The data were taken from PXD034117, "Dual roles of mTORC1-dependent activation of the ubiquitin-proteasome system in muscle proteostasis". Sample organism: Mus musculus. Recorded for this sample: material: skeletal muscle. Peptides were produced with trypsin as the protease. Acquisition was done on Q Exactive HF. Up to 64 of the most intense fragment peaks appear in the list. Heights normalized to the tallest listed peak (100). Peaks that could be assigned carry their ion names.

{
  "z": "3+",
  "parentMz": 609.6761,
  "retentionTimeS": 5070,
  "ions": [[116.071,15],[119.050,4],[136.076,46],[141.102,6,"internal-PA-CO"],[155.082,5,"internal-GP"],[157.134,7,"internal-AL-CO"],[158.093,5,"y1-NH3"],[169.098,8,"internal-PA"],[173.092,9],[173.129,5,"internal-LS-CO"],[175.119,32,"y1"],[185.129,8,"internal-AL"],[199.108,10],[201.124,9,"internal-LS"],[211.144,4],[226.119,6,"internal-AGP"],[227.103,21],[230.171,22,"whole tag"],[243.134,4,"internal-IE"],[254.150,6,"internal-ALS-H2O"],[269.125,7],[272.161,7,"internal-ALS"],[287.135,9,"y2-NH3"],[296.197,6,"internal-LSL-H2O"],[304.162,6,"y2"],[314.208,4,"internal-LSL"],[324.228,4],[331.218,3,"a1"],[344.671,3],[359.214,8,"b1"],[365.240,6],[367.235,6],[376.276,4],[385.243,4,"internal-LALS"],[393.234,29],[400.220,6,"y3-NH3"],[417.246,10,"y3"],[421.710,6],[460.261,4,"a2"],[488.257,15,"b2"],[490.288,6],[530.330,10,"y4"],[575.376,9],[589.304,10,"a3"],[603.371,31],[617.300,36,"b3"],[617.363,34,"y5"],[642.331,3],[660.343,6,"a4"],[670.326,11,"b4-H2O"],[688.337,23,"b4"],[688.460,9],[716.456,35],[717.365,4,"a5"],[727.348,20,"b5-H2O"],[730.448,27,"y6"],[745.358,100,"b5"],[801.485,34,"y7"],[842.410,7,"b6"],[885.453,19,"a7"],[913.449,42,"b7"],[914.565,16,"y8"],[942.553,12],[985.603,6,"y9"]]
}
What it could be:
1. [TMT6plex]-EEEAGPALALSLIER - near certain
Modifications: a TMT 6/10/11-plex tag on the N-terminus; Monoisotopic mass: 1825.9988 Da; Share of listed intensity explained: 68%; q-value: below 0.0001; Source protein: 1-phosphatidylinositol 4,5-bisphosphate phosphodiesterase delta-1 (Plcd1, Q8R3B1); Taxon: Mus musculus; Observed mass: 1826.006 Da